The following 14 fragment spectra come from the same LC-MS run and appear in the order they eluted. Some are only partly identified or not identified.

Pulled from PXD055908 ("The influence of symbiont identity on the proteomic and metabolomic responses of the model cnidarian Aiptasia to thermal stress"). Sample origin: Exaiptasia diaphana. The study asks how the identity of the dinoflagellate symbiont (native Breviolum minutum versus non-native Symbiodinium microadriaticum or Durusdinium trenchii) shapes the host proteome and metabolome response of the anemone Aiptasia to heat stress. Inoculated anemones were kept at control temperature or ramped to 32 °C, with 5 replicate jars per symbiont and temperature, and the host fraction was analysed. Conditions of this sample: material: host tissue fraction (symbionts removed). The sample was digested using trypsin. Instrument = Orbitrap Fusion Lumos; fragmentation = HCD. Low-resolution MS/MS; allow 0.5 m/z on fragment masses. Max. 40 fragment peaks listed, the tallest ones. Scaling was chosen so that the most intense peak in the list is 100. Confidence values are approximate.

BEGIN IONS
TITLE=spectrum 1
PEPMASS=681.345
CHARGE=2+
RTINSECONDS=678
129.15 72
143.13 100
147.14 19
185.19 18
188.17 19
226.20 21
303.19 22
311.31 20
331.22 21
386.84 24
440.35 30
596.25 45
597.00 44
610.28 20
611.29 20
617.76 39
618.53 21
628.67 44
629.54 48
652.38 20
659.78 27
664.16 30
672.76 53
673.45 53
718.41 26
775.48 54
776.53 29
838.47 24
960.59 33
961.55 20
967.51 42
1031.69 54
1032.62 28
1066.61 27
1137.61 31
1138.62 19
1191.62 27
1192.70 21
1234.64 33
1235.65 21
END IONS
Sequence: (+57.02)-IC(+57.02)AGKGPGTSGATK
ID confidence: 0.80
Explained peaks: 129.15 y(1)-H2O, 143.13 a(1), 147.14 y(1), 303.19 a(2), 311.31 y(7)²⁺, 331.22 b(2), 596.25 y(13)²⁺, 672.76 p-H2O²⁺, 718.41 y(8), 775.48 y(9), 776.53 y(9)+i, 960.59 y(11), 961.55 y(11)+i, 1031.69 y(12), 1032.62 y(12)+i, 1191.62 y(13), 1192.70 y(13)+i

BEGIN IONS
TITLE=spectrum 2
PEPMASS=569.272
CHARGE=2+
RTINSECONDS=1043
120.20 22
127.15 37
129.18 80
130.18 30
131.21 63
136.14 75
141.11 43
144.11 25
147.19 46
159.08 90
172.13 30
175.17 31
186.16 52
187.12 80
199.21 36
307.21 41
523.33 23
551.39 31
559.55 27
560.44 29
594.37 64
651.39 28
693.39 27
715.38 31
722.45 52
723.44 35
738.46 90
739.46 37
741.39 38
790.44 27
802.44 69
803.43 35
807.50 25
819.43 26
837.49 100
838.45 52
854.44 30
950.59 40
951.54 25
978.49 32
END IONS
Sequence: SAGNNVNDFAK at M+1
ID confidence: 0.99
Explained peaks: 120.20 imm(F), 129.18 y(1)-H2O, 131.21 a(2), 141.11 b(2)-H2O, 147.19 y(1), 159.08 b(2), 559.55 p-H2O²⁺, 594.37 y(5), 693.39 y(6), 790.44 y(7)-NH3, 807.50 y(7), 978.49 y(9)

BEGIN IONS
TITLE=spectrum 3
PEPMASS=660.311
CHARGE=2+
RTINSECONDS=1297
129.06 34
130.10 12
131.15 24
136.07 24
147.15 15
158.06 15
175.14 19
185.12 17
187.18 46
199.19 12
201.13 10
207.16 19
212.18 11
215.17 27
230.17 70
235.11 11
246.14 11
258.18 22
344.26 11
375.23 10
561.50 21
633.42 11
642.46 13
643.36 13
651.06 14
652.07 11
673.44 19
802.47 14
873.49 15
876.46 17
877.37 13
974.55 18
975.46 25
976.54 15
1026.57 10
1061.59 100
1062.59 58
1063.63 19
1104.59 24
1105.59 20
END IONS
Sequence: TLEVNEEEEAR at M+1
ID confidence: 0.99
Explained peaks: 158.06 y(1)-NH3, 175.14 y(1), 187.18 a(2), 215.17 b(2), 246.14 y(2), 344.26 b(3), 375.23 y(3), 633.42 y(5), 651.06 p-H2O²⁺, 876.46 y(7), 975.46 y(8), 976.54 y(8)+i, 1104.59 y(9), 1105.59 y(9)+i

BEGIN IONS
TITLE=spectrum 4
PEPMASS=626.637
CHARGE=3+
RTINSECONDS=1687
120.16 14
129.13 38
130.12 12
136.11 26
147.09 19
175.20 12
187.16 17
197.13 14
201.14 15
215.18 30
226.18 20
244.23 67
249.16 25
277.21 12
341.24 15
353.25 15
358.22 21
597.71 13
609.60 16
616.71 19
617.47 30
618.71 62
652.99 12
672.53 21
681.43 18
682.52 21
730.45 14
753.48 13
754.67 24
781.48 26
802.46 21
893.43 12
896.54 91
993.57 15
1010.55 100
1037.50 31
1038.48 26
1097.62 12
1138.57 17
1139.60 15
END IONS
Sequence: EIQFQADE(+57.02)DQKNLSR
ID confidence: 0.10
Other candidates: EIQFQADED(+57.02)QKNLSR (prob. 0.10); EIQFQAD(+57.02)EDQKNLSR (prob. 0.10)
The peaks do not settle the modification site.
Explained peaks, taking the likeliest candidate: 120.16 imm(F), 175.20 y(1), 215.18 a(2), 244.23 y(2)-H2O, 353.25 b(3)-H2O, 358.22 y(3)-NH3, 616.71 y(10)²⁺, 617.47 y(5), 754.67 y(12)²⁺

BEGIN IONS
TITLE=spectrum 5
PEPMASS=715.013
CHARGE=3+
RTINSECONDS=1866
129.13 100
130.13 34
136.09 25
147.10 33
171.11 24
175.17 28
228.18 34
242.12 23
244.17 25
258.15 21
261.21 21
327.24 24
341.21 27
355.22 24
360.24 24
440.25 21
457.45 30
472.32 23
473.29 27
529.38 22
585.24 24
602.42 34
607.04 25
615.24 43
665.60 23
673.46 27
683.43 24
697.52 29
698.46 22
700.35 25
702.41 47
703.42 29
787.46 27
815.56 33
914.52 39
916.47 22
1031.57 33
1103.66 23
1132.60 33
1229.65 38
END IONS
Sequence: (+57.02)-NGKDEVLTPTDENAEIGQR
ID confidence: 0.45
Other candidates: NGKD(+57.02)EVLTPTDENAEIGQR (prob. 0.10)
The peaks do not settle the modification site.
Explained peaks, taking the likeliest candidate: 175.17 y(1), 360.24 y(3), 472.32 b(4), 473.29 y(4), 602.42 y(5), 615.24 y(11)²⁺, 673.46 y(6), 683.43 b(6)-NH3, 700.35 b(6), 787.46 y(7), 914.52 b(8), 916.47 y(8), 1031.57 y(9), 1132.60 y(10), 1229.65 y(11)

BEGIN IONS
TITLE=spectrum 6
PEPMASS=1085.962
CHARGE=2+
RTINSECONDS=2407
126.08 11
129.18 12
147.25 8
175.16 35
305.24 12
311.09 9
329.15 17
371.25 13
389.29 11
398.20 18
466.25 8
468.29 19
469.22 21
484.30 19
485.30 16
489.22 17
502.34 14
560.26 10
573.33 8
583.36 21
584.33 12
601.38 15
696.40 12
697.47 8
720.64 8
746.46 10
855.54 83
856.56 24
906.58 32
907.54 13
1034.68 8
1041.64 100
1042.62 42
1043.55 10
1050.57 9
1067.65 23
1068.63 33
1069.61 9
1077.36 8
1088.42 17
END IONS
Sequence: C(+39.99)GQC(+57.02)AGDGSTC(+57.02)KPISSEFVK
ID confidence: 0.40
Explained peaks: 129.18 y(1)-H2O, 147.25 y(1), 311.09 b(3)-H2O, 329.15 b(3), 489.22 b(4), 560.26 b(5), 696.40 y(6), 720.64 y(13)²⁺, 906.58 y(8), 907.54 y(8)+i, 1034.68 y(9)

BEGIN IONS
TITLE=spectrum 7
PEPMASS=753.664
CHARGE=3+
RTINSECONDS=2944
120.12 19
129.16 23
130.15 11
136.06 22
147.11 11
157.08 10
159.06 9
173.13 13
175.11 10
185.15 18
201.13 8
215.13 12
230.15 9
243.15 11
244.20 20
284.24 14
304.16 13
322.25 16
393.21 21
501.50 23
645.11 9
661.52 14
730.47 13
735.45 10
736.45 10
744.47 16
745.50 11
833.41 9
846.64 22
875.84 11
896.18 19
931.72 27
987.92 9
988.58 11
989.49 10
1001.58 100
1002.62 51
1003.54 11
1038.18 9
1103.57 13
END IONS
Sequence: QC(+57.02)GSC(+57.02)WAFSATGSLEGQHFK at M+1
ID confidence: 0.85
Explained peaks: 120.12 imm(F), 129.16 y(1)-H2O, 147.11 y(1), 159.06 imm(W), 833.41 y(15)²⁺ or b(7)-NH3, 1103.57 y(10)

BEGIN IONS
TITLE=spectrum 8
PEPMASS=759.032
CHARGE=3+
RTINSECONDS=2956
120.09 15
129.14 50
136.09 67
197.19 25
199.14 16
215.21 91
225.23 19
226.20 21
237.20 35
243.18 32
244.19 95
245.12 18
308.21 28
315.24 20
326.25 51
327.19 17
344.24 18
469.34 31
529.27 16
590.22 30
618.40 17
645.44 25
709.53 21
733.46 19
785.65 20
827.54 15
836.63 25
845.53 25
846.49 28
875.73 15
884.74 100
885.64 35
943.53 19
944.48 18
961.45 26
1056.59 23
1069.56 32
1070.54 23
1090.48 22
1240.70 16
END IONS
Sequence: TAEQRIDELKEDLDEAENR at M+1
ID confidence: 0.90
Explained peaks: 618.40 y(5), 733.46 y(6), 846.49 y(7), 884.74 b(15)-H2O²⁺, 943.53 b(8), 961.45 y(8), 1056.59 b(9), 1090.48 y(9)

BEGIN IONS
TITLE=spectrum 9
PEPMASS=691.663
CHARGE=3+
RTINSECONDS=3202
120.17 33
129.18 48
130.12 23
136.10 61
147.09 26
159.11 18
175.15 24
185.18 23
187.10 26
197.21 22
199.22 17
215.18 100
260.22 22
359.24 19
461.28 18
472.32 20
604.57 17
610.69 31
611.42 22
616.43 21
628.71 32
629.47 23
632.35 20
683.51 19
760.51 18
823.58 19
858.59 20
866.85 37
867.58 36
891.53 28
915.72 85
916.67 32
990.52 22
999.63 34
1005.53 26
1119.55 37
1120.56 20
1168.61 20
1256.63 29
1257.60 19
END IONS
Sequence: EIPSEFLHEDDQC(+57.02)IAIR at M+1
ID confidence: 0.99
Explained peaks: 120.17 imm(F), 175.15 y(1), 215.18 a(2), 359.24 y(3), 472.32 y(4), 610.69 y(15)³⁺, 628.71 y(10)²⁺, 632.35 y(5), 760.51 y(6), 823.58 y(13)²⁺, 866.85 y(14)²⁺, 915.72 y(15)²⁺, 990.52 y(8), 1119.55 y(9), 1120.56 y(9)+i, 1256.63 y(10), 1257.60 y(10)+i

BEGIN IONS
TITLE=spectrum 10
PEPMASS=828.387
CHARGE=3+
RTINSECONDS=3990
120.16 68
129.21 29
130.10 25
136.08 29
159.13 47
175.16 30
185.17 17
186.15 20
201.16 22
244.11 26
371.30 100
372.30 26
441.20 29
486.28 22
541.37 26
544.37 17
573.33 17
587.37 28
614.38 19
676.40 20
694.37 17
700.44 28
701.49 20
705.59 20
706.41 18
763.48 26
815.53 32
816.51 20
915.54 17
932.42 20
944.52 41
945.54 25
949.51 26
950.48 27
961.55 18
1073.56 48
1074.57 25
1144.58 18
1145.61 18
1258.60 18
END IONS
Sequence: (+57.02)-KASAFNSWFENAEEDLTDPVR
ID confidence: 0.65
Explained peaks: 120.16 imm(F), 129.21 b(2)²⁺, 159.13 imm(W), 175.16 y(1), 186.15 b(1), 371.30 y(3), 372.30 y(3)+i, 486.28 y(4), 544.37 b(5)-H2O, 587.37 y(5), 676.40 b(6), 694.37 y(12)²⁺, 700.44 y(6), 763.48 b(7), 815.53 y(7), 816.51 y(7)+i, 932.42 b(8)-NH3, 944.52 y(8), 945.54 y(8)+i, 949.51 b(8), 961.55 y(16)²⁺, 1073.56 y(9), 1074.57 y(9)+i, 1144.58 y(10), 1258.60 y(11)

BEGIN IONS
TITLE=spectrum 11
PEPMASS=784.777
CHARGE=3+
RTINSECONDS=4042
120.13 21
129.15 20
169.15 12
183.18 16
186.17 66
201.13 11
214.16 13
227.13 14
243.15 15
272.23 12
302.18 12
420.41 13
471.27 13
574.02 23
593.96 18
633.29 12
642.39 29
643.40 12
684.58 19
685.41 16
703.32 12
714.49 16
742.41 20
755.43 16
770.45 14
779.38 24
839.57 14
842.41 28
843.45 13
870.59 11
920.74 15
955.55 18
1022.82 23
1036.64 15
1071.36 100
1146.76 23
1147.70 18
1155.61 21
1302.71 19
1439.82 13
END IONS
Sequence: (+57.02)-GAGLDVTVPEPIPLDHPLLTLK
ID confidence: 0.40
Explained peaks: 129.15 y(1)-H2O, 186.17 b(2), 243.15 b(3), 471.27 b(5), 574.02 y(10)²⁺, 684.58 y(6), 770.45 b(8), 1146.76 y(10), 1147.70 y(10)+i

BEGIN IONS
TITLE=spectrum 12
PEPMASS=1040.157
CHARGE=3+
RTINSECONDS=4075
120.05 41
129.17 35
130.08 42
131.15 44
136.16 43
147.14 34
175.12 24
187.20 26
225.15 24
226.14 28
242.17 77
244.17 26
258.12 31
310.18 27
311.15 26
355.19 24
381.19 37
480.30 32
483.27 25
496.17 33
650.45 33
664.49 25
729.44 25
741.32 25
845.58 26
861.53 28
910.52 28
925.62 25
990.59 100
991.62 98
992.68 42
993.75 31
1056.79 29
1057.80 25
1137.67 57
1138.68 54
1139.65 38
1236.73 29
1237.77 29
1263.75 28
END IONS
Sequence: LQEQM(+15.99)GGDDVTHLYDYVFPENGLVAYK at M+1
ID confidence: 0.75
Other candidates: LQEQM(+15.99)GGDDVTHLYDYVFPEN(+0.98)GLVAYK (prob. 0.10)
A deamidated peptide is hard to tell from a heavier isotope of the unmodified one.
Explained peaks, taking the likeliest candidate: 120.05 imm(F), 129.17 y(1)-H2O, 136.16 imm(Y), 147.14 y(1), 225.15 b(2)-NH3, 242.17 b(2), 310.18 y(2), 381.19 y(3), 480.30 y(4), 650.45 y(6), 664.49 b(12)²⁺, 990.59 y(9), 1137.67 y(10), 1236.73 y(11), 1237.77 y(11)+i

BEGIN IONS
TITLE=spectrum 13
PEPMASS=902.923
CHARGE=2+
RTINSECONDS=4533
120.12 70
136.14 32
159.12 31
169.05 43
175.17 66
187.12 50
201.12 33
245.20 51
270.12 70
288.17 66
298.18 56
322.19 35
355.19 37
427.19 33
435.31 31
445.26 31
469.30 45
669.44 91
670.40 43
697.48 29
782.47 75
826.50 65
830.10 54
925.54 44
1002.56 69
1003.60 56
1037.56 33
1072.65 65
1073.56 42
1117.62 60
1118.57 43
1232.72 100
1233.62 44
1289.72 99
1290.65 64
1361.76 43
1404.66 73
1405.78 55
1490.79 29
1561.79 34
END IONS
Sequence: EGTLDGDN(+0.98)GYISLFFR
ID confidence: 0.95
Explained peaks: 120.12 imm(F), 136.14 imm(Y), 159.12 a(2), 169.05 b(2)-H2O, 175.17 y(1), 187.12 b(2), 270.12 b(3)-H2O, 288.17 b(3), 322.19 y(2), 469.30 y(3), 669.44 y(5), 670.40 y(5)+i, 782.47 y(6), 1002.56 y(8), 1117.62 y(9), 1118.57 y(9)+i, 1232.72 y(10), 1233.62 y(10)+i, 1289.72 y(11), 1290.65 y(11)+i, 1404.66 y(12), 1405.78 y(12)+i

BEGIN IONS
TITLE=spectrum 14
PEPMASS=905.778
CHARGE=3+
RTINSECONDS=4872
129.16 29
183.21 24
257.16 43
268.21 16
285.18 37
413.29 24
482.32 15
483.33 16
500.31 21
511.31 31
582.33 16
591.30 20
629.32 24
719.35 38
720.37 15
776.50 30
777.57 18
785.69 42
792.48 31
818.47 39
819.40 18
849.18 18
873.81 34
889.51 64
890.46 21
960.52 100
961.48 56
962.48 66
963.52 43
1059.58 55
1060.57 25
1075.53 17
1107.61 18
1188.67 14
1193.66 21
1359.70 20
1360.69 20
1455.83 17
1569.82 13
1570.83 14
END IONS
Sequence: (+57.02)-NLQSFEADLAPLGNEVAAVQEEASR
ID confidence: 0.65
Explained peaks: 257.16 a(2), 268.21 b(2)-NH3, 285.18 b(2), 413.29 b(3), 482.32 b(4)-H2O, 483.33 b(4)-NH3, 500.31 b(4), 591.30 y(5), 629.32 b(5)-H2O, 719.35 y(6), 720.37 y(6)+i, 776.50 b(6), 777.57 b(6)+i, 785.69 y(15)²⁺, 818.47 y(7), 819.40 y(7)+i, 889.51 y(8), 890.46 y(8)+i, 960.52 y(9), 961.48 y(9)+i, 962.48 b(8), 963.52 b(8)+i, 1059.58 y(10), 1060.57 y(10)+i, 1075.53 b(9), 1188.67 y(11), 1359.70 y(13), 1360.69 y(13)+i, 1455.83 y(14)-NH3, 1569.82 y(15), 1570.83 y(15)+i